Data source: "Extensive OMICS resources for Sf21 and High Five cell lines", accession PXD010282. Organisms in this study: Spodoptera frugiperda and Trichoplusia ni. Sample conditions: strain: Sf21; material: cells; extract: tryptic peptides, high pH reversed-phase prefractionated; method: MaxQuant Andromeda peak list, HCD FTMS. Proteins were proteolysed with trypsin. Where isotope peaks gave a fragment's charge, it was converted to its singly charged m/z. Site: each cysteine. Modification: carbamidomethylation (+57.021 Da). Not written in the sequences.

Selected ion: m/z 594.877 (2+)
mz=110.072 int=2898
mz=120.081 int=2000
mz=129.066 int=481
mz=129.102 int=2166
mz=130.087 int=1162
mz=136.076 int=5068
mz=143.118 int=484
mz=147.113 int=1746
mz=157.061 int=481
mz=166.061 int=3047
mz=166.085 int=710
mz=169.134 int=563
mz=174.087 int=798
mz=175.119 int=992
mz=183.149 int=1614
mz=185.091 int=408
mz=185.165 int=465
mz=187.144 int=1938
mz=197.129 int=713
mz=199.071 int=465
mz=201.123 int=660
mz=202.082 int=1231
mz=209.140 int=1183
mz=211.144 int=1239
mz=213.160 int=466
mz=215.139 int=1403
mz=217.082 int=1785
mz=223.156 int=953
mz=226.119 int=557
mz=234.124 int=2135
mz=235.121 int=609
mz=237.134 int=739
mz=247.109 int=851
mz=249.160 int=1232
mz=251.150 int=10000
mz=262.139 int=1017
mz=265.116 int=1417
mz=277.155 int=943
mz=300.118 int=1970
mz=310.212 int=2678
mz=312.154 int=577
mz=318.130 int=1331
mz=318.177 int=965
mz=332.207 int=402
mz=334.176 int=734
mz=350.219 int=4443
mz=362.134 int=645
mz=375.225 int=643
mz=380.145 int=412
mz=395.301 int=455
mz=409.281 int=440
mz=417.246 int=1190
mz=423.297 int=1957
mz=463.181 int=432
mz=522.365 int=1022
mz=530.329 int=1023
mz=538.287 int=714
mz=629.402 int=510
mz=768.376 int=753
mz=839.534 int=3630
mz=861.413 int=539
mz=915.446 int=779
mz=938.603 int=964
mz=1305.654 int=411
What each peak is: 147.113 [y1] | 318.177 [y3] | 417.246 [y4] | 530.329 [y5] | 629.402 [y6] | 839.534 [y8] | 938.603 [y9] | 251.150 [b2] | 350.219 [b3] | 129.102 [y1-H2O] | 130.087 [y1-NH3] | 332.207 [b3-H2O] | 223.156 [a2] | 310.212 [int(VPI)] | 409.281 [int(VPIV)] | 423.297 [int(PIVL)] | 522.365 [int(PIVLV)] | 110.072 [immonium H]
Best match: IHVPIVLVGNK
Confidence in the match: 0.99
Modifications: none
Elemental formula: C56H97N15O13
Monoisotopic mass: 1187.7390 Da
Residues the ladder does not order: I1-H2, P4-I5, G9-N10